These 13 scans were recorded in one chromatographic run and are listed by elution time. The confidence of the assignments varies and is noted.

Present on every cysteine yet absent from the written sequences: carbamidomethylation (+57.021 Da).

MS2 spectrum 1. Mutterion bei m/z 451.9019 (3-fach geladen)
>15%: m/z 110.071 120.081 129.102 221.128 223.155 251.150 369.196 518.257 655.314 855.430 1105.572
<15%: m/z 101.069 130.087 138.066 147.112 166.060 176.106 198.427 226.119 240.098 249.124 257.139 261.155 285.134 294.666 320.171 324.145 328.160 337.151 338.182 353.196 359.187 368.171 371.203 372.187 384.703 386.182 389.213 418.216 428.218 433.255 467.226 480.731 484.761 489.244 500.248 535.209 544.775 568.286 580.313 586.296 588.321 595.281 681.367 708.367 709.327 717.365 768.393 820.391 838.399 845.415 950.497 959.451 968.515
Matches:
#1 TFHLSLHEQNK (confidence 99%)
Mods: none; Error: +0.1 ppm; Explained intensity: 86%; Bonds covered: 10 of 10; Precursor neutral mass: 1352.684 Da; Order not shown by the fragments: none
Ion assignments: 101.069 Q immonium, 110.071 H immonium, 120.081 F immonium, 129.102 y1-H2O, 130.087 y1-NH3, 147.112 y1, 221.128 a2, 223.155 HL-CO internal, 249.124 b2, 251.150 HL internal, 257.139 FH-CO internal, 261.155 y2, 285.134 FH internal, 320.171 HLS-H2O internal, 328.160 y5²⁺, 338.182 HLS internal, 368.171 b3-H2O, 369.196 y9³⁺, 371.203 y3-H2O, 372.187 y3-NH3, 384.703 y6²⁺, 386.182 b3, 389.213 y3, 418.216 y10³⁺, 428.218 y7²⁺, 467.226 SLHE internal, 484.761 y8²⁺, 500.248 y4-H2O, 518.257 y4, 544.775 y9-NH3²⁺, 568.286 b5-H2O, 586.296 b5, 655.314 y5, 681.367 b6-H2O, 768.393 y6, 838.399 y7-NH3, 855.430 y7, 950.497 y8-H2O, 968.515 y8, 1105.572 y9

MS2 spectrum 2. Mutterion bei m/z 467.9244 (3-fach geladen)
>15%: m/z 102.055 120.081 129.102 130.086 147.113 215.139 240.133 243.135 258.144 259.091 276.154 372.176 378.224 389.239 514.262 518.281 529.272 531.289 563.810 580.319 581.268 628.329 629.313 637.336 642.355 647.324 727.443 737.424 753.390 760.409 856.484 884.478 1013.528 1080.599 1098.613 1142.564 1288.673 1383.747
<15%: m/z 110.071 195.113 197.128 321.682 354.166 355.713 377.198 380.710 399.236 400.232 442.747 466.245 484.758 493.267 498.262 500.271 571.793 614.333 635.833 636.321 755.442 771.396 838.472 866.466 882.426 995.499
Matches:
#1 LERDKLEELEK (confidence 99%)
Mods: none; Error: +0.2 ppm; Explained intensity: 79%; Bonds covered: 10 of 10; Precursor neutral mass: 1400.751 Da; Order not shown by the fragments: none
Ion assignments: 102.055 E immonium, 129.102 y1-H2O, 130.086 y1-NH3, 147.113 y1, 215.139 a2, 243.135 b2, 258.144 y2-H2O, 259.091 EE internal, 276.154 y2, 321.682 b5²⁺, 354.166 LEE-H2O internal, 372.176 LEE internal, 378.224 b6²⁺, 380.710 y6²⁺, 389.239 y3, 399.236 b3, 400.232 RDK internal, 442.747 b7²⁺, 493.267 y8-H2O²⁺, 498.262 b8-H2O²⁺, 500.271 y4-H2O, 514.262 b4, 518.281 y4, 529.272 ERDK internal, 563.810 b9²⁺, 580.319 y9²⁺, 628.329 b10²⁺, 629.313 y5-H2O, 635.833 y10-H2O²⁺, 636.321 y10-NH3²⁺, 642.355 b5, 647.324 y5, 727.443 a6, 737.424 b6-H2O, 755.442 b6, 760.409 y6, 856.484 a7, 866.466 b7-H2O, 884.478 b7, 1013.528 b8, 1288.673 y10

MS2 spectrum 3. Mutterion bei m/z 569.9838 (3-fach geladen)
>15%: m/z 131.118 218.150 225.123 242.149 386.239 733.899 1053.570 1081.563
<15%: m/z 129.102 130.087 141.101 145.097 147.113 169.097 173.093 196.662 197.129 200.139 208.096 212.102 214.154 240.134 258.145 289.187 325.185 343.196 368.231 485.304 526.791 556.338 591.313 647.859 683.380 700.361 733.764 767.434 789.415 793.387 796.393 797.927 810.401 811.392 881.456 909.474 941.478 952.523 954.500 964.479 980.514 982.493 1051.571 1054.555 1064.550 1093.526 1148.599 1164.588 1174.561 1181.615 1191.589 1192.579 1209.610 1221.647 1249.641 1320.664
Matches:
#1 IQTALEREPNAVPAAK (confidence 99%)
Mods: none; Error: -1.1 ppm; Explained intensity: 60%; Bonds covered: 13 of 15; Precursor neutral mass: 1706.930 Da; Order not shown by the fragments: R7-E8, P9-N10
Ion assignments: 129.102 y1-H2O, 130.087 y1-NH3, 141.101 PA-CO internal, 145.097 y3²⁺, 147.113 y1, 169.097 PA internal, 173.093 TA internal, 197.129 VP internal, 200.139 y2-H2O, 212.102 PN internal, 214.154 a2, 218.150 y2, 225.123 b2-NH3, 240.134 PAA internal, 242.149 b2, 289.187 y3, 325.185 b3-H2O, 343.196 b3, 368.231 y4-H2O, 386.239 y4, 485.304 y5, 526.791 y10²⁺, 556.338 y6, 591.313 y11²⁺, 647.859 y12²⁺, 683.380 y13²⁺, 733.899 y14²⁺, 767.434 y8, 789.415 y15-NH3²⁺, 797.927 y15²⁺, 1164.588 y11-NH3, 1181.615 y11

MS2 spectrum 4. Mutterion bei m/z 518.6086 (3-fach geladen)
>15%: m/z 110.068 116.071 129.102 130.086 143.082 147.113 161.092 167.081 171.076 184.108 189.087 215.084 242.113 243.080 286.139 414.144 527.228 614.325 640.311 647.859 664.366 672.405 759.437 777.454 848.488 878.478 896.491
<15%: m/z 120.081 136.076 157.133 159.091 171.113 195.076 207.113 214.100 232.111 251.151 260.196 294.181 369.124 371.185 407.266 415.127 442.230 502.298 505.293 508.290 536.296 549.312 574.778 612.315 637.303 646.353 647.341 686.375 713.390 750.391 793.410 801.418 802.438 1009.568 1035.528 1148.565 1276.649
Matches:
#1 QMGDILHSGLNQLK (confidence 99%)
Mods: none; Error: +0.5 ppm; Explained intensity: 41%; Bonds covered: 8 of 13; Precursor neutral mass: 1552.804 Da; Order not shown by the fragments: Q1-M2, G3-I5, G9-L10, N11-Q12
Ion assignments: 129.102 y1-H2O, 130.086 y1-NH3, 147.113 y1, 232.111 a2, 243.080 b2-NH3, 260.196 y2, 286.139 GDI internal, 414.144 b4-H2O, 415.127 b4-NH3, 502.298 y4, 505.293 y9²⁺, 527.228 b5-H2O, 574.778 b11-H2O²⁺, 640.311 b6-H2O, 647.859 y12²⁺, 672.405 y6, 759.437 y7, 878.478 y8-H2O, 896.491 y8, 1009.568 y9

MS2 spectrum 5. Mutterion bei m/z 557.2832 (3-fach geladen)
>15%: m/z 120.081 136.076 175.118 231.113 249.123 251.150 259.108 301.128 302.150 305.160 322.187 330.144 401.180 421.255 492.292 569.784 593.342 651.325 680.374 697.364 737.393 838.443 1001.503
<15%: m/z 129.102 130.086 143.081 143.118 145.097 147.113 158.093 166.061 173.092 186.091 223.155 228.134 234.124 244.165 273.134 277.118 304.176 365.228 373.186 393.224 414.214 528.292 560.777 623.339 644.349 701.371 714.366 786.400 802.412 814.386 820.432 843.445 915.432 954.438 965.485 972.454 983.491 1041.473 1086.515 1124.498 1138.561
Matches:
#1 EFAALHYTGSTAVFR (confidence 99%)
Mods: none; Error: +1.1 ppm; Explained intensity: 77%; Bonds covered: 11 of 14; Precursor neutral mass: 1668.828 Da; Order not shown by the fragments: E1-F2, A3-L5
Ion assignments: 120.081 F immonium, 136.076 Y immonium, 143.081 AA internal, 145.097 TA-CO internal, 158.093 y1-NH3, 173.092 TA internal, 175.118 y1, 223.155 LH-CO internal, 249.123 a2, 251.150 LH internal, 259.108 b2-H2O, 273.134 HY-CO internal, 277.118 b2, 301.128 HY internal, 304.176 y2-H2O, 305.160 y2-NH3, 322.187 y2, 330.144 b3-H2O, 393.224 AALH internal, 401.180 b4-H2O, 414.214 LHY internal, 421.255 y3, 492.292 y4, 560.777 y10-H2O²⁺, 569.784 y10²⁺, 593.342 y5, 651.325 b6-H2O, 680.374 y6, 697.364 y13²⁺, 737.393 y7, 814.386 b7-H2O, 820.432 y8-H2O, 838.443 y8, 915.432 b8-H2O, 972.454 b9-H2O, 983.491 y9-H2O, 1001.503 y9, 1138.561 y10

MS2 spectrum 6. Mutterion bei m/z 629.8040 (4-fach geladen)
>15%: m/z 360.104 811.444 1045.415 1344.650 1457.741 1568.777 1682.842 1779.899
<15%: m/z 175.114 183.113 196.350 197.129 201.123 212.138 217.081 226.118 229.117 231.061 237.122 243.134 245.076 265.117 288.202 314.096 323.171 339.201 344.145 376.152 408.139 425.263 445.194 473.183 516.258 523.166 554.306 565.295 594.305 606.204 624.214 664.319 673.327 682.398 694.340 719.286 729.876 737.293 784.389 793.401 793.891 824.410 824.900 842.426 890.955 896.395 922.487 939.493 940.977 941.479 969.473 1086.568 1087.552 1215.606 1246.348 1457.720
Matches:
#1 IDDEYTPPQIEEFQEKEHLR (confidence 99%)
Mods: none; Error: +0.1 ppm; Explained intensity: 73%; Bonds covered: 17 of 19; Precursor neutral mass: 2515.187 Da; Order not shown by the fragments: I1-D2, L19-R20
Ion assignments: 201.123 a2, 217.081 DE-CO internal, 226.118 PQ internal, 229.117 b2, 231.061 DD internal, 237.122 YT-CO internal, 243.134 IE internal, 245.076 DE internal, 265.117 YT internal, 288.202 y2, 323.171 PPQ internal, 339.201 PQI internal, 344.145 b3, 360.104 DDE internal, 408.139 DEY internal, 425.263 y3, 445.194 a4, 473.183 b4, 523.166 DDEY internal, 554.306 y4, 565.295 PPQIE internal, 664.319 y10-NH3²⁺, 682.398 y5, 694.340 PPQIEE internal, 719.286 b6-H2O, 737.293 b6, 784.389 y12-H2O²⁺, 793.401 y12²⁺, 811.444 y6, 939.493 y7, 940.977 y15²⁺, 1086.568 y8, 1215.606 y9, 1344.650 y10, 1457.741 y11, 1568.777 y12-NH3, 1682.842 y13, 1779.899 y14

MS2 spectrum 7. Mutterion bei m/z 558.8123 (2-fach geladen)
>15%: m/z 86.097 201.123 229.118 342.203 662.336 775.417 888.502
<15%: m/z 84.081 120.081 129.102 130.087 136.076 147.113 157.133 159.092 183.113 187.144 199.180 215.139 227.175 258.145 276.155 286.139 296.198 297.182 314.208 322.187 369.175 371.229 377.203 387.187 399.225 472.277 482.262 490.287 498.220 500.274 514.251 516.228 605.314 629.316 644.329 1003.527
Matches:
#1 LDELEKIEK (confidence 75%)
#2 LDLEEKIEK (confidence 20%)
Precursor neutral mass: 1115.610 Da
Ion assignments for the first candidate: 84.081 K-NH3 immonium, 86.097 L/I immonium, 129.102 y1-H2O, 130.087 y1-NH3, 147.113 y1, 201.123 a2, 229.118 b2, 258.145 y2-H2O, 276.155 y2, 371.229 y3-H2O, 500.274 ELEK internal, 888.502 y7, 1003.527 y8

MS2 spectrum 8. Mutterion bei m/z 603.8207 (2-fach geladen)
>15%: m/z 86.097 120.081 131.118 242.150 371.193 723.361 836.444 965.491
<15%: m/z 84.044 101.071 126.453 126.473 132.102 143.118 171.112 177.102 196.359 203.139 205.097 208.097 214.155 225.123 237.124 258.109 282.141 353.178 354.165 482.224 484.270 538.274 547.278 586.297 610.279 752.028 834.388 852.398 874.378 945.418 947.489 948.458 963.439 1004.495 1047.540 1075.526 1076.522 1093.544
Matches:
#1 LQLSEKWM(+15.99)R (confidence 75%)
#2 LQLESKWM(+15.99)R (confidence 10%)
Precursor neutral mass: 1205.627 Da
Ion assignments for the first candidate: 84.044 E-H2O immonium, 86.097 L/I immonium, 101.071 Q immonium, 214.155 a2, 225.123 b2-NH3, 242.150 b2, 538.274 y8-H2O²⁺, 547.278 y8²⁺, 834.388 y6-H2O, 852.398 y6, 947.489 y7-H2O, 948.458 y7-NH3, 965.491 y7, 1075.526 y8-H2O, 1076.522 y8-NH3, 1093.544 y8

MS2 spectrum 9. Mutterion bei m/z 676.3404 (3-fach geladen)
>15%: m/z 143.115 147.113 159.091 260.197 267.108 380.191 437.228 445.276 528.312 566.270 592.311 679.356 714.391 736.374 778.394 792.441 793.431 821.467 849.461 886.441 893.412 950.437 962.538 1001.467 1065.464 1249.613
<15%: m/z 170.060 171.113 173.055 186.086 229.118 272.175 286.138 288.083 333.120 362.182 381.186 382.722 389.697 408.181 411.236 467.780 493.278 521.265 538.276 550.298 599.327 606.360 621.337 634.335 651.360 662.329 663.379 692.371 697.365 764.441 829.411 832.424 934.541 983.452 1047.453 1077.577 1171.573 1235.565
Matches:
#1 WIHELLGLDGDWM(+15.99)GQLK (confidence 99%)
Mods: oxidation on M13; Error: +0.6 ppm; Explained intensity: 85%; Bonds covered: 13 of 16; Precursor neutral mass: 2025.999 Da; Order not shown by the fragments: W1-H3, G14-Q15
Ion assignments: 147.113 y1, 159.091 W immonium, 171.113 LG internal, 173.055 DG internal, 186.086 GQ internal, 229.118 LD internal, 260.197 y2, 267.108 HE internal, 272.175 a2, 286.138 GLD internal, 288.083 DGD internal, 333.120 M(+15.99)GQ internal, 362.182 IHE-H2O internal, 380.191 IHE internal, 381.186 y6-NH3²⁺, 389.697 y6²⁺, 437.228 b3, 445.276 y4, 493.278 IHEL internal, 528.312 y5-CH4SO, 538.276 a4, 566.270 b4, 592.311 y5, 651.360 a5, 679.356 b5, 714.391 y6-CH4SO, 764.441 a6, 778.394 y6, 792.441 b6, 821.467 a7, 849.461 b7, 886.441 y8-CH4SO, 893.412 y7, 950.437 y8, 962.538 b8, 1001.467 y9-CH4SO, 1047.453 y9-H2O, 1065.464 y9, 1077.577 b9, 1171.573 y11-CH4SO, 1235.565 y11, 1249.613 b11

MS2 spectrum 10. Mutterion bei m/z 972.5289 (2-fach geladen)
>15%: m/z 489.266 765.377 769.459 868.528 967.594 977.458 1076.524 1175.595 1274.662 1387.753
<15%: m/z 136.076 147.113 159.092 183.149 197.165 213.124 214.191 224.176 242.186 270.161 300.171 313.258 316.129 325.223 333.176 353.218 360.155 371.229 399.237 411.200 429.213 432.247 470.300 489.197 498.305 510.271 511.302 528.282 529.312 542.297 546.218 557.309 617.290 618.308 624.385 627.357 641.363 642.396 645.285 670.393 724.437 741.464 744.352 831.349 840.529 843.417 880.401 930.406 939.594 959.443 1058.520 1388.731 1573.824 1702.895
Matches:
#1 KIEWLVVVPDFEGVGEK (confidence 99%)
Mods: none; Error: +1.5 ppm; Explained intensity: 90%; Bonds covered: 14 of 16; Precursor neutral mass: 1943.043 Da; Order not shown by the fragments: K1-I2, G15-E16
Ion assignments: 147.113 y1, 159.092 W immonium, 214.191 a2, 224.176 b2-H2O, 242.186 b2, 300.171 WL internal, 316.129 EW internal, 333.176 y3, 353.218 b3-H2O, 360.155 PDF internal, 371.229 b3, 399.237 WLV internal, 411.200 IEW-H2O internal, 429.213 IEW internal, 432.247 y4, 489.197 PDFE internal, 489.266 y5, 498.305 WLVV internal, 528.282 EWLV internal, 529.312 a4, 542.297 IEWL internal, 546.218 PDFEG internal, 557.309 b4, 618.308 y6, 642.396 a5, 645.285 PDFEGV internal, 670.393 b5, 741.464 a6, 765.377 y7, 769.459 b6, 840.529 a7, 843.417 y15-NH3²⁺, 868.528 b7, 880.401 y8, 959.443 y9-H2O, 967.594 b8, 977.458 y9, 1058.520 y10-H2O, 1076.524 y10, 1175.595 y11, 1274.662 y12, 1387.753 y13, 1573.824 y14

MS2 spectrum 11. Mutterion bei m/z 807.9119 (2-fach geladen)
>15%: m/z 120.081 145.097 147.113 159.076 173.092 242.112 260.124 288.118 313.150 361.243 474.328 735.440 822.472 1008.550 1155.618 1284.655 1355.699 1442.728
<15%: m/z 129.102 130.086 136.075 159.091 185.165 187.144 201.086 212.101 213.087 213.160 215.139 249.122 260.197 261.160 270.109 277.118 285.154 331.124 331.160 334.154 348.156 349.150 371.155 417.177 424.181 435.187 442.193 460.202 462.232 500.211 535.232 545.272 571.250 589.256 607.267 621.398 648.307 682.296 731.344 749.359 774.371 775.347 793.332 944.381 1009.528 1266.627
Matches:
#1 TASAEFWSNFITLK (confidence 99%)
Mods: none; Error: +0.2 ppm; Explained intensity: 87%; Bonds covered: 12 of 13; Precursor neutral mass: 1613.809 Da; Order not shown by the fragments: T1-A2
Ion assignments: 120.081 F immonium, 129.102 y1-H2O, 130.086 y1-NH3, 145.097 a2, 147.113 y1, 159.076 AS internal, 159.091 W immonium, 173.092 b2, 187.144 IT-CO internal, 201.086 AE internal, 215.139 IT internal, 242.112 b3-H2O, 249.122 EF-CO internal, 260.124 b3, 260.197 y2, 261.160 FI internal, 270.109 SAE-H2O internal, 277.118 EF internal, 288.118 SAE internal, 313.150 b4-H2O, 331.160 b4, 334.154 FW internal, 348.156 AEF internal, 349.150 SNF internal, 361.243 y3, 435.187 SAEF internal, 442.193 b5-H2O, 460.202 b5, 462.232 SNFI internal, 474.328 y4, 535.232 FWSN internal, 589.256 b6-H2O, 607.267 b6, 621.398 y5, 735.440 y6, 775.347 b7-H2O, 822.472 y7, 1008.550 y8, 1155.618 y9, 1284.655 y10, 1355.699 y11, 1442.728 y12

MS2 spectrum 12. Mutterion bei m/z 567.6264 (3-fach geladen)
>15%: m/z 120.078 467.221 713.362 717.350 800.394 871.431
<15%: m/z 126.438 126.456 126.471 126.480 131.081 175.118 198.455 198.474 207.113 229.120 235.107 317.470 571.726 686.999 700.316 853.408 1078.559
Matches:
#1 IDLFNNIASFVYER (confidence 99%)
Mods: none; Error: +0.2 ppm; Explained intensity: 79%; Bonds covered: 7 of 13; Precursor neutral mass: 1699.857 Da; Order not shown by the fragments: I1-D2, L3-N6, F10-V11, Y12-E13
Ion assignments: 120.078 F immonium, 175.118 y1, 207.113 SF-CO internal, 229.120 b2, 235.107 SF internal, 467.221 y3, 713.362 y5, 717.350 b6, 800.394 y6, 853.408 y7-H2O, 871.431 y7

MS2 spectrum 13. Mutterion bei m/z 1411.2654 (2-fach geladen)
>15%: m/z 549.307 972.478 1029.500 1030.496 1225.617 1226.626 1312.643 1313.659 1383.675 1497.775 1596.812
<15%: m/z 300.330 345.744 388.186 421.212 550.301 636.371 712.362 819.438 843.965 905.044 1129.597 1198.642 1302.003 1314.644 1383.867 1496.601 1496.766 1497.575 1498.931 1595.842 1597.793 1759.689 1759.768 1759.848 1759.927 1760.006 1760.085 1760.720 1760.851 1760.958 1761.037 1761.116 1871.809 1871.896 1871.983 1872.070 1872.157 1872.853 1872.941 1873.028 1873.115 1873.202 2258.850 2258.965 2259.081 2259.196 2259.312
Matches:
#1 TLGVGPPGSALLYVIASPVGPYYPTGFK (confidence 90%)
Mods: none; Error: +2.1 ppm; Explained intensity: 38%; Bonds covered: 10 of 27; Precursor neutral mass: 2820.516 Da; Order not shown by the fragments: T1-L11, L12-Y13, P18-V19, P21-Y22, P24-K28
Ion assignments: 549.307 y5, 712.362 y6, 819.438 b10-H2O, 972.478 y8, 1029.500 y9, 1225.617 y11, 1312.643 y12, 1383.675 y13, 1496.766 y14, 1595.842 y15, 1871.983 y17

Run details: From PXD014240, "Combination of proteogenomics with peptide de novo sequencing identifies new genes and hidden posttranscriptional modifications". The biological source of the sample is Sordaria macrospora. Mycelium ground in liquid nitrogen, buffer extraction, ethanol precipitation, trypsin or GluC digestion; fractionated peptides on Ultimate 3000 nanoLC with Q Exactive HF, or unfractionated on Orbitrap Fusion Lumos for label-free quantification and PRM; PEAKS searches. Sample conditions: strain: R19027 (wild type); genotype: wild type; genome: PRJNA391581; material: mycelium; time: 7 days; medium: BMM liquid medium; method: trypsin digestion, pH 8. The proteins had been digested by trypsin.